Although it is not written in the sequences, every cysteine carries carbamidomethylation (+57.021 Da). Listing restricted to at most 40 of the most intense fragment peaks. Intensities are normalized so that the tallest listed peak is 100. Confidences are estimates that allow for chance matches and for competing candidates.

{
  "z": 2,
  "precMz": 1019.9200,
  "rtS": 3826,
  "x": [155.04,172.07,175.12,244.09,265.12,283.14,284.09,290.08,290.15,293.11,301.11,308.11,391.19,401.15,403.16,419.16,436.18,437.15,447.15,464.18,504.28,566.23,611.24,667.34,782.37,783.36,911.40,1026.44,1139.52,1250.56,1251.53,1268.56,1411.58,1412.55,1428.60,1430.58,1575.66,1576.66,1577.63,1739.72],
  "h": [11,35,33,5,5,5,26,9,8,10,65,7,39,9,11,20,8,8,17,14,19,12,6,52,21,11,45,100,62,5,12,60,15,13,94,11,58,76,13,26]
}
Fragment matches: 172.07 -> b2; 175.12 -> y1; 244.09 -> NE internal; 265.12 -> EY-CO internal; 284.09 -> b3-NH3; 290.08 -> CE internal; 290.15 -> y2; 293.11 -> EY internal; 301.11 -> b3; 308.11 -> FC internal; 391.19 -> y3; 403.16 -> CEI internal; 436.18 -> a4; 437.15 -> FCE internal; 447.15 -> b4-NH3; 464.18 -> b4; 504.28 -> y4; 611.24 -> b5; 667.34 -> y5; 782.37 -> y6; 911.40 -> y7; 1026.44 -> y8; 1139.52 -> y9; 1250.56 -> y10-H2O; 1251.53 -> y10-NH3; 1268.56 -> y10; 1411.58 -> y11-NH3; 1428.60 -> y11; 1575.66 -> y12; 1576.66 -> y12 isotope
Candidates:
#1 GNEYFCEIDEDYITDR (confidence 0.99)
Mods: only the fixed ones; Calculated mass: 2037.8262 Da; Error: -0.4 ppm; Cleavages seen: 14 of 15; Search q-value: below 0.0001; Protein match: Casein kinase II subunit beta (SMACR_04262, A0A8S8ZTH6); Position in protein: 25-40; Organism: Sordaria macrospora; Observed mass: 2037.825 Da; Order not fixed by the main ion series: G1-N2

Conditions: The sample is from Sordaria macrospora. Experimental condition: strain: R19027 (wild type); genotype: wild type; genome: PRJNA391581; material: mycelium; time: 7 days; medium: BMM liquid medium; method: trypsin digestion, pH 8. Digestion of the proteins employed trypsin.